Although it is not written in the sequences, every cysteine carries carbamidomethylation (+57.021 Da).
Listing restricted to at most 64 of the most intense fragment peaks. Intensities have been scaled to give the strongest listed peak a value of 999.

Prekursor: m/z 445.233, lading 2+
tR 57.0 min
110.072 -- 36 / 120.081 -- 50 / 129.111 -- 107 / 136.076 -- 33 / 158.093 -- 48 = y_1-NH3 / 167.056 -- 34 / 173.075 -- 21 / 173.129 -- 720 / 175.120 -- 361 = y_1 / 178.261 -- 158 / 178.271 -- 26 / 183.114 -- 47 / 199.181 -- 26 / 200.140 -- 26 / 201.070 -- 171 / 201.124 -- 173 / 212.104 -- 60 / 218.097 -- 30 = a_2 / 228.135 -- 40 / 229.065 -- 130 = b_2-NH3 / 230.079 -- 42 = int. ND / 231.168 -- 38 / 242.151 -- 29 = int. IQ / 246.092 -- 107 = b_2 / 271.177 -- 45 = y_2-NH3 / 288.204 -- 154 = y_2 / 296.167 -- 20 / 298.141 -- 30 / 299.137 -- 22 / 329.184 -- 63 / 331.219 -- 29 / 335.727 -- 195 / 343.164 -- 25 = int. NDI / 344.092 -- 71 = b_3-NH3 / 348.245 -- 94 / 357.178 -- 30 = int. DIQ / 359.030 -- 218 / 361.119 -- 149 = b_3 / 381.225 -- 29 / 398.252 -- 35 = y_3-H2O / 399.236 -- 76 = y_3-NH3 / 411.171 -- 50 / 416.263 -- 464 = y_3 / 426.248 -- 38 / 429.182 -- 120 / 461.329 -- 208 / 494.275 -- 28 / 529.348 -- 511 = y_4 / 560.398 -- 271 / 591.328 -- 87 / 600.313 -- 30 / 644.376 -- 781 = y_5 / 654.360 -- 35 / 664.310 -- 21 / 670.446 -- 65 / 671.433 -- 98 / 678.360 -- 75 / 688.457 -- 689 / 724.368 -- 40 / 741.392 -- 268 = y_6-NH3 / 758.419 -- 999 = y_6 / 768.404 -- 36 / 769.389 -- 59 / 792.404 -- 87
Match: MNDIQLR, probability 99%
Mods: none
Elemental formula: C36H64N12O12S
Theoretical neutral mass: 888.4487 Da
Taxon: Rhizobium etli
Order taken from the database: none

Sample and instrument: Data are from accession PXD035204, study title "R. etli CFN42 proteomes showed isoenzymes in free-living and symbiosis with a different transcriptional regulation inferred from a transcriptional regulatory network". The sample was sourced from Rhizobium etli CFN 42. Digested with trypsin. The mass spectrometer used was LTQ, with HCD as the fragmentation method.